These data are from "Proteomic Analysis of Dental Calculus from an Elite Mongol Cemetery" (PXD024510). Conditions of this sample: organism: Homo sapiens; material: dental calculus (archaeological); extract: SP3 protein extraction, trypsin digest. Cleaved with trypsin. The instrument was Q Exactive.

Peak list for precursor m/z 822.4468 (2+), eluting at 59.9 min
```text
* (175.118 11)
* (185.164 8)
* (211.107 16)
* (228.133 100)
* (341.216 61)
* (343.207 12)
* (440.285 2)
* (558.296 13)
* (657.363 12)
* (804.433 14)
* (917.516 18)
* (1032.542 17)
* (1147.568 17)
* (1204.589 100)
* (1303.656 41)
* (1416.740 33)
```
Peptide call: VQLVGDDLFVTNPAR (confidence 90%)
Mods: none | Chemical formula: C73H118N20O23 | Calculated monoisotopic mass: 1642.8679 Da | Precursor mass error: +6.8 ppm | Explained intensity: 98% | Backbone bonds with an ion: 11 of 14 | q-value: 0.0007 | Observed mass: 1642.879 Da | Order taken from the database: V1-Q2, T11-N12, P13-A14
What each peak is: 175.12 (y1) | 211.11 (b2-NH3) | 228.13 (b2) | 341.22 (b3) | 343.21 (y3) | 440.29 (b4) | 558.30 (y5) | 657.36 (y6) | 804.43 (y7) | 917.52 (y8) | 1032.54 (y9) | 1147.57 (y10) | 1204.59 (y11) | 1303.66 (y12) | 1416.74 (y13)